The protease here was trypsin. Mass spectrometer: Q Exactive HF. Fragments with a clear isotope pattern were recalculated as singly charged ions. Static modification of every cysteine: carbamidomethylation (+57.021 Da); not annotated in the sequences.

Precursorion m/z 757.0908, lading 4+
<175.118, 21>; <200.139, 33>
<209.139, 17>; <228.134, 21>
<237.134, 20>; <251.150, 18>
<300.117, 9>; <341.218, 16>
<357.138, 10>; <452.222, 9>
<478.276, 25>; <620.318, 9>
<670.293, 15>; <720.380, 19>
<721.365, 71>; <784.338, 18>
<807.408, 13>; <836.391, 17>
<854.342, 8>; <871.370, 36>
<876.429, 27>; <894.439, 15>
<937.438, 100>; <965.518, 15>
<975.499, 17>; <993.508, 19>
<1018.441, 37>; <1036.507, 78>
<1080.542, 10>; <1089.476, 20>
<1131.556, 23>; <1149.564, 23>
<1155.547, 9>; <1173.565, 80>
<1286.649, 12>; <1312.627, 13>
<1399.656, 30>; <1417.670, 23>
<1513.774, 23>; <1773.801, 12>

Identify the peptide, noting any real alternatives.
RLPSEHSSVSSYSPSDGYAFSNSMYNR [99%]

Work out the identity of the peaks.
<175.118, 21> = y1; <200.139, 33> = ?
<209.139, 17> = ?; <228.134, 21> = ?
<237.134, 20> = ?; <251.150, 18> = ?
<300.117, 9> = internal PSD; <341.218, 16> = ?
<357.138, 10> = internal PSDG; <452.222, 9> = y3
<478.276, 25> = ?; <620.318, 9> = ?
<670.293, 15> = y5; <720.380, 19> = b6
<721.365, 71> = ?; <784.338, 18> = y6
<807.408, 13> = b7; <836.391, 17> = ?
<854.342, 8> = y7-NH3; <871.370, 36> = y7
<876.429, 27> = b8-H2O; <894.439, 15> = b8
<937.438, 100> = ?; <965.518, 15> = a9
<975.499, 17> = b9-H2O; <993.508, 19> = b9
<1018.441, 37> = y8; <1036.507, 78> = ?
<1080.542, 10> = b10; <1089.476, 20> = y9
<1131.556, 23> = ?; <1149.564, 23> = b11-H2O
<1155.547, 9> = ?; <1173.565, 80> = ?
<1286.649, 12> = ?; <1312.627, 13> = b12-H2O
<1399.656, 30> = b13-H2O; <1417.670, 23> = b13
<1513.774, 23> = ?; <1773.801, 12> = b17

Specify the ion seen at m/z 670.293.
The peak at m/z 670.293 is y5: the last 5 residues (SMYNR), charge 1+.

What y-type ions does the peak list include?
y1, y3, y5, y6, y7, y8 and y9.

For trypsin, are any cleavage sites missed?
1, namely after R1.